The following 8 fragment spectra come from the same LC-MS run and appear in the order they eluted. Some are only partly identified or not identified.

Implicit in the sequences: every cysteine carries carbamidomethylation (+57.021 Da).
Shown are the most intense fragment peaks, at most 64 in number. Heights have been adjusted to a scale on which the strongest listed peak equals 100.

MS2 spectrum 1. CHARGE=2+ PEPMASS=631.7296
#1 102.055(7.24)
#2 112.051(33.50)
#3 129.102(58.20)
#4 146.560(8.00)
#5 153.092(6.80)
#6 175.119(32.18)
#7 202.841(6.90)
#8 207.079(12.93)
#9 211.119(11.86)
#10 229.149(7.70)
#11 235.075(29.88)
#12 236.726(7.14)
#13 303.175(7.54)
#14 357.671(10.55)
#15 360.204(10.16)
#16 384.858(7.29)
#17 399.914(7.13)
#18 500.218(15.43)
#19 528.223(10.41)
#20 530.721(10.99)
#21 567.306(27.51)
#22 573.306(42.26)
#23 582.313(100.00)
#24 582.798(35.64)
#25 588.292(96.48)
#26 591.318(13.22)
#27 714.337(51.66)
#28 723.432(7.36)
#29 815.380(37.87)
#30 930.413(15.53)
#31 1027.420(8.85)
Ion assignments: y1 at 175.12 | y2 at 303.18 | y5 at 588.29 | b2 at 235.08 | y7-H3PO4 at 714.34 | y7-H3PO4++ at 357.67 | y8-H3PO4 at 815.38 | y9-H3PO4 at 930.41 | a2 at 207.08
Match: M(+15.99)SDTGS(+79.97)PGMQR
How sure: 0.99
Bond coverage: 4 of 10; Protein's organism: Homo sapiens; Precursor neutral mass: 1261.445 Da

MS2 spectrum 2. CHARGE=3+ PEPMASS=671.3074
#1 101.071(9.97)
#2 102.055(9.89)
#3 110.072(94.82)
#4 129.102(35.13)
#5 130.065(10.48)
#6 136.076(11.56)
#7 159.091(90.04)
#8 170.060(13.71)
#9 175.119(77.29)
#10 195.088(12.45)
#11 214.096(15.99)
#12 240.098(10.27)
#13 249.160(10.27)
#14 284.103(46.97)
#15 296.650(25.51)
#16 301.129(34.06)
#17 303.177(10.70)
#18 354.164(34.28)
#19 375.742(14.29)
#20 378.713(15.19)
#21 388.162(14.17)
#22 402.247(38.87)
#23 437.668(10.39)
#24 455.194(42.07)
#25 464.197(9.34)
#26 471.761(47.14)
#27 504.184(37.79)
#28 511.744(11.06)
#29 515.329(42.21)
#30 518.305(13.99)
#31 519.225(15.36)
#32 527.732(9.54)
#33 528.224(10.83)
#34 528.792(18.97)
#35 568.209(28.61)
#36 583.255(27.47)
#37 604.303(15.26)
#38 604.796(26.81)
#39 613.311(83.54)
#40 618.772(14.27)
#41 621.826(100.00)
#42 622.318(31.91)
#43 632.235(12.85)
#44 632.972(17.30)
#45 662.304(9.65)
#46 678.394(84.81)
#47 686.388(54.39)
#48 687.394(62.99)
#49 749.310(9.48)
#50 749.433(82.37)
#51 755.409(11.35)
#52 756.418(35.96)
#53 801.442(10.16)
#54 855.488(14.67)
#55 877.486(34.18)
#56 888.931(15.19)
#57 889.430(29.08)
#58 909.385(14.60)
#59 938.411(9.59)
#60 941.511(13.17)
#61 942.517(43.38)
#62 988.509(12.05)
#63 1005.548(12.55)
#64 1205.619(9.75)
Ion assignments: y1 at 175.12 | y2 at 303.18 | y3 at 402.25 | y4 at 515.33 | y5 at 678.39 | y6 at 749.43 | y7 at 877.49 | y8 at 1005.55 | y10++ at 604.30 | b2 at 195.09 | b9++ at 504.18 | b10++ at 568.21 | b11++ at 632.24 | y8-NH3 at 988.51 | y16-H3PO4++ at 888.93 | b6-H3PO4++ at 296.65 | b7-H3PO4++ at 354.16 | b8-H2O++ at 437.67 | b9-H3PO4 at 909.39 | b9-H3PO4++ at 455.19 | b10-H3PO4++ at 519.23 | b11-H3PO4++ at 583.26 | b12-H3PO4++ at 618.77 | Imm-Q at 101.07 | Imm-H at 110.07 | Imm-Y at 136.08 | y16-H3PO4++ iso1 at 889.43
Match: HGARTS(+79.97)DSDQQAYLVQR
How sure: 0.70
Other contenders: HGART(+79.97)SDSDQQAYLVQR, 0.30
Positional isomers that this scan does not fully resolve.
Protein's organism: Homo sapiens; Precursor neutral mass: 2010.900 Da

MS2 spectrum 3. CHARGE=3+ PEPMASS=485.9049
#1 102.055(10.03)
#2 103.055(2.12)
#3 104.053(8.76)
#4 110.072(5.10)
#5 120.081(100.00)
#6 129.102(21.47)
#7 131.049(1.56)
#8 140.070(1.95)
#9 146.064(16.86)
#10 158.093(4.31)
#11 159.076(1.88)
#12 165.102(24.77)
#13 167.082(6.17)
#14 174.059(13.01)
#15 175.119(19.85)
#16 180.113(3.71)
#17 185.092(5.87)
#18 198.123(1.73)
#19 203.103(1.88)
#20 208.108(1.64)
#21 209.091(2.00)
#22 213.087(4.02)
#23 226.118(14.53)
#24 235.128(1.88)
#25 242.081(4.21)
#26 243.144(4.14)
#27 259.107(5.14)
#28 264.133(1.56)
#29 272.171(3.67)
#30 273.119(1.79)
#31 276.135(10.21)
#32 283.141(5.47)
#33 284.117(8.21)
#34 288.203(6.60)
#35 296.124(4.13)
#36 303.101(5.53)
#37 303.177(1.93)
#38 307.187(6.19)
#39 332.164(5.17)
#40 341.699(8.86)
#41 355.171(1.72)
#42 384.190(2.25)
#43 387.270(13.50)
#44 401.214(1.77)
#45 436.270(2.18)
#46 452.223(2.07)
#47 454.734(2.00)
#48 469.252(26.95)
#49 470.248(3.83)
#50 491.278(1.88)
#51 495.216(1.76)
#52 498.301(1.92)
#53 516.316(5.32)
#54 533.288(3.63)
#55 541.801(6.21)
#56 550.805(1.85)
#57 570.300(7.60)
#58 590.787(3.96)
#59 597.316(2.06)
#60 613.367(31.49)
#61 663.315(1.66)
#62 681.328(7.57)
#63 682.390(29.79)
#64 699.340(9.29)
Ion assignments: y1 at 175.12 | y2 at 288.20 | y3 at 387.27 | y4 at 516.32 | y5 at 613.37 | y5++ at 307.19 | y7++ at 454.73 | y10++ at 590.79 | b2 at 276.14 | y1-NH3 at 158.09 | y4-H2O at 498.30 | y6-H3PO4 at 682.39 | y6-H3PO4++ at 341.70 | y9-H3PO4++ at 491.28 | y10-H3PO4++ at 541.80 | b2-NH3 at 259.11 | int. TG at 159.08 | int. NK at 243.14 | int. TGN at 273.12 | int. TGNK at 401.21 | Imm-E at 102.06 | Imm-F at 120.08
Match: FQTGNKS(+79.97)PEVLR
How sure: 0.99
Bond coverage: 7 of 11; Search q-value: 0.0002; Protein's organism: Homo sapiens; Precursor neutral mass: 1454.693 Da

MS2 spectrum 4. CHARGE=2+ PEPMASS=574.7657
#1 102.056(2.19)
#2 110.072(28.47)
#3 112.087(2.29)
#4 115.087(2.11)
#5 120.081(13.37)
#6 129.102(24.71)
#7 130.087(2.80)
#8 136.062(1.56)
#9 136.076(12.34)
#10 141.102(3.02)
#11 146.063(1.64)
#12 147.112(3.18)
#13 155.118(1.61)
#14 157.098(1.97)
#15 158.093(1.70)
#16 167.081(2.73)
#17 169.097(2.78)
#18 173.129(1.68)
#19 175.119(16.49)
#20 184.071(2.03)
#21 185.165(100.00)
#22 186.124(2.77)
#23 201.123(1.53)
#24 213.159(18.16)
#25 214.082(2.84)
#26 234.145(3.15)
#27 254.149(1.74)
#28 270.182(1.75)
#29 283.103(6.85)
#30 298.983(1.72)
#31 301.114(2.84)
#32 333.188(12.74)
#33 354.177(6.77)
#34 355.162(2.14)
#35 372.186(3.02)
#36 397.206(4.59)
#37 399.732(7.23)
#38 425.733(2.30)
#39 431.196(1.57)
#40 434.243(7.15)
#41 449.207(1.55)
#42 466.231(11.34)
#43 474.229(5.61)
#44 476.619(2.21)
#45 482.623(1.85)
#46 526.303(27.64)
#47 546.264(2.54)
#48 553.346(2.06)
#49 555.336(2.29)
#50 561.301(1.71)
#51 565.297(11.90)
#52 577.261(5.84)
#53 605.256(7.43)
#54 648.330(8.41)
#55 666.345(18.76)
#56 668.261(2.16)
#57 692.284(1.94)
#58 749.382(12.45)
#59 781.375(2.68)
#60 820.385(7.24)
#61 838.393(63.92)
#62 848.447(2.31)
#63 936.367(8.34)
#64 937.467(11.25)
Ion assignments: y1 at 147.11 | y2 at 234.15 | y3 at 397.21 | y8 at 936.37 | b2 at 213.16 | b3 at 270.18 | y1-H2O at 129.10 | y1-NH3 at 130.09 | y4-H3PO4 at 466.23 | y5-H3PO4 at 565.30 | y6-H3PO4 at 666.35 | y7-H3PO4 at 781.38 | y8-H3PO4 at 838.39 | y9-H3PO4 at 937.47 | a2 at 185.17 | int. VG at 157.10 | int. TV-CO at 173.13 | int. TV at 201.12 | Imm-Y at 136.08
Match: LVGDTVS(+79.97)YSK
How sure: 0.98
Bond coverage: 5 of 9; Protein's organism: Homo sapiens; Precursor neutral mass: 1147.517 Da

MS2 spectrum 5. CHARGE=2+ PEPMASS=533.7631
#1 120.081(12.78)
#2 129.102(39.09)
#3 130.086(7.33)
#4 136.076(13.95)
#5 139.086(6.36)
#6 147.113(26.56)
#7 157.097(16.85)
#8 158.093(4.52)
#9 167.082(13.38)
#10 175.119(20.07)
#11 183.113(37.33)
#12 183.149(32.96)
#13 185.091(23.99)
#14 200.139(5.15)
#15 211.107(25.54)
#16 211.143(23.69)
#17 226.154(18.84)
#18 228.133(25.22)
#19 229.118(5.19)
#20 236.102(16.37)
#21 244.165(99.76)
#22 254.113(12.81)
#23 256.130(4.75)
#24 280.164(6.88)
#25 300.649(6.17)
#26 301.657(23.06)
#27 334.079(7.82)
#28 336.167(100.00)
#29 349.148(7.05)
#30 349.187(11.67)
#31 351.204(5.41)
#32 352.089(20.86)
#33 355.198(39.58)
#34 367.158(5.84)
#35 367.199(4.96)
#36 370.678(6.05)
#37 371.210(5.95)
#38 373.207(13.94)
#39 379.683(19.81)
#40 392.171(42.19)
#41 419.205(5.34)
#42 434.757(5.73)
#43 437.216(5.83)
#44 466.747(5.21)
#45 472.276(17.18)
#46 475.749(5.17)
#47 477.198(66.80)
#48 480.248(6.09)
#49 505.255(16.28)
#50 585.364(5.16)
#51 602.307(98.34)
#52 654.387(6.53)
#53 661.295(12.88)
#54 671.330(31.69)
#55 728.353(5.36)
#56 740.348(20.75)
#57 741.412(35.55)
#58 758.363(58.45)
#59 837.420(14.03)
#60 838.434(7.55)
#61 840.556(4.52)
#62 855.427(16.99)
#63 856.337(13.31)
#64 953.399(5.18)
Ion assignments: y1 at 147.11 | y2 at 244.17 | y3 at 373.21 | y4 at 472.28 | y5 at 585.36 | b2 at 228.13 | y1-H2O at 129.10 | y1-NH3 at 130.09 | y2-H2O at 226.15 | y3-H2O at 355.20 | y6-H3PO4 at 654.39 | y7-H3PO4 at 741.41 | y7-H3PO4++ at 371.21 | b2-NH3 at 211.11 | a2 at 200.14
Match: LNSS(+79.97)IVEPK
How sure: 0.70
Other contenders: LNS(+79.97)SIVEPK, 0.25
Positional isomers that this scan does not fully resolve.
Protein's organism: Homo sapiens; Precursor neutral mass: 1065.512 Da

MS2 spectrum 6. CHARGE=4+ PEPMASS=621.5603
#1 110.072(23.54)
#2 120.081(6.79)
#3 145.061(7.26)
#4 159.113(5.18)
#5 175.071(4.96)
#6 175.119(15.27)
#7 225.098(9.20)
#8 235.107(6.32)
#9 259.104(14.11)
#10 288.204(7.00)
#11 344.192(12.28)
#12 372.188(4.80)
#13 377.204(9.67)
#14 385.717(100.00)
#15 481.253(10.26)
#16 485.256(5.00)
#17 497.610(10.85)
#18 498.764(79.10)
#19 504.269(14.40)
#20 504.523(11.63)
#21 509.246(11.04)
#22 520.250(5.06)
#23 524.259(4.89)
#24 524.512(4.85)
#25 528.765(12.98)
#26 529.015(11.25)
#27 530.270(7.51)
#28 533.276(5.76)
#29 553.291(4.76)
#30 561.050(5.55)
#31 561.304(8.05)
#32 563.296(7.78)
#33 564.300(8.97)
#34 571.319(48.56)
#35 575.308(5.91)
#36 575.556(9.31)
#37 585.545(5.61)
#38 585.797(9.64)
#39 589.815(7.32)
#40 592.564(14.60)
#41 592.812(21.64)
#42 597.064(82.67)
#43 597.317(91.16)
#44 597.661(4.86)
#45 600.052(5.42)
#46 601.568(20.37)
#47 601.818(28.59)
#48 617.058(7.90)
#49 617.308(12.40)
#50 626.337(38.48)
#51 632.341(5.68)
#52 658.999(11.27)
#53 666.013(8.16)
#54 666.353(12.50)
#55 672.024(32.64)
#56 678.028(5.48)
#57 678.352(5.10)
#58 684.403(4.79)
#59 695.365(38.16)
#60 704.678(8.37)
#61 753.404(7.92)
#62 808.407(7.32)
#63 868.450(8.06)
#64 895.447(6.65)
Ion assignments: y1 at 175.12 | y7++ at 385.72 | y9++ at 498.76 | y14+++ at 530.27 | y18+++ at 659.00 | y19+++ at 704.68 | y22++++ at 585.55 | b2 at 145.06 | b4 at 259.10 | b5 at 372.19 | b6 at 509.25 | y7-NH3 at 753.40 | y7-NH3++ at 377.20 | y10-H3PO4++ at 533.28 | y11-H3PO4++ at 589.82 | b15-H3PO4++ at 695.37 | b17-H3PO4++ at 808.41 | a5 at 344.19 | a6 at 481.25 | prec-H3PO4++++ at 597.06 | prec-H2O++++ at 617.06 | prec-NH3++++ at 617.31 | int. HS at 225.10 | Imm-H at 110.07 | y22++++ iso1 at 585.80 | prec-H3PO4++++ iso1 at 597.32
Match: SGGGLHSVAEGVRLS(+79.97)PEPGREGVR
How sure: 0.85
Bond coverage: 8 of 23; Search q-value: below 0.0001; Protein's organism: Homo sapiens; Precursor neutral mass: 2482.212 Da

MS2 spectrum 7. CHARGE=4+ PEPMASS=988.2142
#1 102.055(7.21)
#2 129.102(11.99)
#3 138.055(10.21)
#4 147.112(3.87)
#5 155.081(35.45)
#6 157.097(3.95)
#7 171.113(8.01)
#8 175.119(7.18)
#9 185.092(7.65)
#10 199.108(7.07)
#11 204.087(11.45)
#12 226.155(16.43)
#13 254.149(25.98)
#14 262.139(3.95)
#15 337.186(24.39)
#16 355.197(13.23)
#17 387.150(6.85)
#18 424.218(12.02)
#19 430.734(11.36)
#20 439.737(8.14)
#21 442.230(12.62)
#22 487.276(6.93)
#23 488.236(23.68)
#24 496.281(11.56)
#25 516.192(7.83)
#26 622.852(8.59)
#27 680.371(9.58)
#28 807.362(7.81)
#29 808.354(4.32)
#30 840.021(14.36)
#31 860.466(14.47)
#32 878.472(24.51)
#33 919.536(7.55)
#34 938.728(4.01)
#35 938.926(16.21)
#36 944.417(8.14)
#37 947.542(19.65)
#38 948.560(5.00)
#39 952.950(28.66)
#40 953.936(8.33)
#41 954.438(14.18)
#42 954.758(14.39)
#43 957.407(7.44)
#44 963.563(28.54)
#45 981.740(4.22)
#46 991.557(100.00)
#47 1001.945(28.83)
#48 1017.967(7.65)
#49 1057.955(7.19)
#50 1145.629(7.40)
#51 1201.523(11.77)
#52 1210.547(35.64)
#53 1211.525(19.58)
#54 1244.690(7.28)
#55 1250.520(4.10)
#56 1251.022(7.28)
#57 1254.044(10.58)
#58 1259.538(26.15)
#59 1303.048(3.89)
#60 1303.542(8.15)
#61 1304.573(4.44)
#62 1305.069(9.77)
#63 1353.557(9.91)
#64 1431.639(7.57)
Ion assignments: y1 at 147.11 | y2 at 262.14 | y4 at 488.24 | y17++ at 1001.95 | y22++ at 1259.54 | y22+++ at 840.02 | y23++ at 1303.05 | y24++ at 1353.56 | y26+++ at 954.76 | b2 at 199.11 | b6 at 680.37 | b8 at 878.47 | b8++ at 439.74 | b9 at 991.56 | b9++ at 496.28 | b11 at 1145.63 | b12 at 1244.69 | b12++ at 622.85 | y1-H2O at 129.10 | y16-H2O++ at 944.42 | y17-H3PO4++ at 952.95 | y18-NH3++ at 1057.96 | y22-H3PO4++ at 1210.55 | y22-H2O++ at 1250.52 | y22-NH3++ at 1251.02 | y23-H3PO4++ at 1254.04 | y24-H3PO4++ at 1304.57 | b8-H2O at 860.47 | b8-H2O++ at 430.73 | b9-H2O++ at 487.28 | a2 at 171.11 | a9 at 963.56 | int. PG at 155.08 | int. GV at 157.10 | int. SP at 185.09 | int. PGV at 254.15 | int. PGVT at 355.20 | int. PSSD at 387.15 | int. PGVTS at 442.23 | int. PSSDE at 516.19 | Imm-E at 102.06 | y23++ iso1 at 1303.54 | y24-H3PO4++ iso1 at 1305.07
Match: TPPRDLPTIPGVTSPSSDEPPMEASQSHLRNS(+79.97)PEDK
How sure: 0.65
Other contenders: TPPRDLPTIPGVTSPSSDEPPMEASQS(+79.97)HLRNSPEDK, 0.15; TPPRDLPTIPGVTSPSSDEPPMEAS(+79.97)QSHLRNSPEDK, 0.10
Positional isomers that this scan does not fully resolve.
Protein's organism: Homo sapiens; Precursor neutral mass: 3948.828 Da

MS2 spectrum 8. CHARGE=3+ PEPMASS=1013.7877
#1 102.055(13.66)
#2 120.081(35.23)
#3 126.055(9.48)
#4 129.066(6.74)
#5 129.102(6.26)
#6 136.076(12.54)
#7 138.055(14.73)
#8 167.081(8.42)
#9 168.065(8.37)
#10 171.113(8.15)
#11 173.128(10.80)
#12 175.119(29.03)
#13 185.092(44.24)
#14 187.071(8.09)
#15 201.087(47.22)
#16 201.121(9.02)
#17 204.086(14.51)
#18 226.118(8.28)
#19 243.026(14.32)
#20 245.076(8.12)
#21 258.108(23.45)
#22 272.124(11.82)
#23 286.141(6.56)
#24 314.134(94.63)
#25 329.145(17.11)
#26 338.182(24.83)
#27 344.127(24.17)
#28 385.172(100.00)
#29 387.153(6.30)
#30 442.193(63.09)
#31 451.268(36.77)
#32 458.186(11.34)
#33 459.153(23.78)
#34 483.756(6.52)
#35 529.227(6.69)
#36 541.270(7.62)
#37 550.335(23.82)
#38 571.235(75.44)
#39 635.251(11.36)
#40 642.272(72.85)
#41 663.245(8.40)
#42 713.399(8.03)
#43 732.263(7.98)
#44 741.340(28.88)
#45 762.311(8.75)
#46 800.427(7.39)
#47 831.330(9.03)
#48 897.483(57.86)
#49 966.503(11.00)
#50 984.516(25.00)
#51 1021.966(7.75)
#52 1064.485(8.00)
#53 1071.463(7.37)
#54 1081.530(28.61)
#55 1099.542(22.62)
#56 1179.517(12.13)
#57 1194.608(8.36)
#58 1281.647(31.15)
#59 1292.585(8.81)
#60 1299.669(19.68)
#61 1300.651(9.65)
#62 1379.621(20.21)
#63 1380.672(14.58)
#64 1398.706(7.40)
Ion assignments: y1 at 175.12 | y2 at 338.18 | y3 at 451.27 | y4 at 550.34 | y5 at 713.40 | y6 at 800.43 | y7 at 897.48 | y8 at 1064.49 | y9 at 1179.52 | y10 at 1292.59 | y11 at 1379.62 | b2 at 185.09 | b3 at 314.13 | b4 at 385.17 | b5 at 442.19 | b6 at 571.24 | b7 at 642.27 | b8 at 741.34 | y8-H3PO4 at 966.50 | y8-H3PO4++ at 483.76 | y9-H3PO4 at 1081.53 | y9-H3PO4++ at 541.27 | y10-H3PO4 at 1194.61 | y11-H3PO4 at 1281.65 | b2-H2O at 167.08 | a3 at 286.14 | int. AG at 129.07 | int. AV at 171.11 | int. SL-CO at 173.13 | int. GE at 187.07 | int. AE at 201.09 | int. SL at 201.12 | int. EAG at 258.11 | int. AEA at 272.12 | int. AEAG at 329.15 | int. PMD at 344.13 | int. EAGE at 387.15 | int. PMDD at 459.15 | int. PMDDGF at 663.25 | Imm-E at 102.06 | Imm-F at 120.08 | Imm-Y at 136.08
Match: (+42.01)-AAEAGEAVASPMDDGFVSLDS(+79.97)PSYVLYR
How sure: 0.99
Bond coverage: 18 of 27; Protein's organism: Homo sapiens; Precursor neutral mass: 3038.341 Da

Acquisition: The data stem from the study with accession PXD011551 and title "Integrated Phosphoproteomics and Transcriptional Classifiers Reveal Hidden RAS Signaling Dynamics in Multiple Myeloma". The sample was sourced from Homo sapiens. Experimental condition: health: multiple myeloma; strain: AMO-1; extract: phosphopeptide enrichment (Fe3+-IMAC). The peptides result from digestion with trypsin. MS2 spectra: HCD, acquired on Q Exactive Plus.